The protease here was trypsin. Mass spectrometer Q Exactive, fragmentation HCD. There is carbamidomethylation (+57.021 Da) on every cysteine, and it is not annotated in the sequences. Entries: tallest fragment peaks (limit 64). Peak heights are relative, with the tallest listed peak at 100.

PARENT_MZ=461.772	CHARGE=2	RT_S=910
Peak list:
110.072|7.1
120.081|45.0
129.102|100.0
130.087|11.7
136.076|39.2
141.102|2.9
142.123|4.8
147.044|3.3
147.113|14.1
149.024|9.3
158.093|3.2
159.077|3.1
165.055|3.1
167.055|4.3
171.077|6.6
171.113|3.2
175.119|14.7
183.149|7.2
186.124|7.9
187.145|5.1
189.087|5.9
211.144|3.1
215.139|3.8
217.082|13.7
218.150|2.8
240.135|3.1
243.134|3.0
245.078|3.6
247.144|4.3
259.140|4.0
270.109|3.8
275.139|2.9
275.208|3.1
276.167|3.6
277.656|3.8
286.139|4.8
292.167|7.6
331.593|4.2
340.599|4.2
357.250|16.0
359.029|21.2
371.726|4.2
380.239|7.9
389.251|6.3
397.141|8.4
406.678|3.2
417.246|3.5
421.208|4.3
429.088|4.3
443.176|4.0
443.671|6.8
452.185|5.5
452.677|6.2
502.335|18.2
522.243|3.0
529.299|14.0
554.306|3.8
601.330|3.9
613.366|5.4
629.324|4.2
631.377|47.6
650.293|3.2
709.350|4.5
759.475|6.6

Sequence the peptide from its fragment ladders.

Precursor at m/z 461.772 and 2+, hence neutral mass 921.529 Da.

y ladder as read from the C-terminus, with water plus a proton (19.018) as the base:
y1 175.119: +156.101 = R
y2 276.167: +101.048 = T
y3 389.251: +113.084 = L/I
y4 502.335: +113.084 = L/I
y5 631.377: +129.042 = E
y6 759.475: +128.098 = K
Taking the last y ion from MH+ leaves 163.06 = Y

Series: b; read from: N-terminus; start: a proton (1.007):
b2 292.167: +291.160 = a gap, perhaps K + Y
b3 421.208: +129.041 = E

Matched to YKELITR, 921.528 Da calc. Telling L from I takes more than these masses.

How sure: almost certain
Annotation: Y immonium 136.076 | y1-NH3 158.093 | y1 175.119 | y2-NH3 259.140 | b2-NH3 275.139 | y2 276.167 | b2 292.167 | y6-NH3++ 371.726 | y6++ 380.239 | y3 389.251 | b3 421.208 | y4 502.335 | y5-H2O 613.366 | y5 631.377 | y6 759.475